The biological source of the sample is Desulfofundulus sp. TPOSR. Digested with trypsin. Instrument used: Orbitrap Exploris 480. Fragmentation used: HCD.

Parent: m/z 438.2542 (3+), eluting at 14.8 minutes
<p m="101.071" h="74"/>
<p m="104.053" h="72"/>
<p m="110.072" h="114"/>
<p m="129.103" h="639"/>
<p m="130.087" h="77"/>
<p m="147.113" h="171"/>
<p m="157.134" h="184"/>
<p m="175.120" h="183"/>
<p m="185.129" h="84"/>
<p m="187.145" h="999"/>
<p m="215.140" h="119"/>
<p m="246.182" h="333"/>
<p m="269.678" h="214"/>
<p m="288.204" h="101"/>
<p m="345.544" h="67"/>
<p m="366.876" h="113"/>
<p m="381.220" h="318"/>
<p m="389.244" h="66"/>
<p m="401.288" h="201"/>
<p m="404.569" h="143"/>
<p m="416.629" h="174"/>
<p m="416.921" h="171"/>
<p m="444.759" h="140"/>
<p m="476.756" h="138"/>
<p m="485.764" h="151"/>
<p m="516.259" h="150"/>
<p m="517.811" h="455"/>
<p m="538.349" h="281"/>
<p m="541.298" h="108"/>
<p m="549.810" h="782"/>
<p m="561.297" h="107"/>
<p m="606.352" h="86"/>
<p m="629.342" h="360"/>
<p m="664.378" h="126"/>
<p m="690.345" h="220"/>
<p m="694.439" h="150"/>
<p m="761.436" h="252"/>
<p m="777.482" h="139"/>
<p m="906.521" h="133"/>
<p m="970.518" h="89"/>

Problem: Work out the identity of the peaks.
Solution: 187.145 a2, 549.810 y9++, 517.811 y9-CH4SO++, 538.349 y4, 269.678 y4++, 401.288 y3, 175.120 y1, 416.921 precursor-CH4SO+++, 485.764 y8++, 694.439 y6, 404.569 y10+++, 476.756 y8-H2O++, 906.521 y8-CH4SO, 215.140 b2, 110.072 immonium H, 366.876 y9+++, 541.298 y9-NH3++, 288.204 y2, 970.518 y8, 606.352 y10++, 104.053 immonium M

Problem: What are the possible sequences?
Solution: TLKEM(ox)GVHILR
Conf.: high
Also possible: none found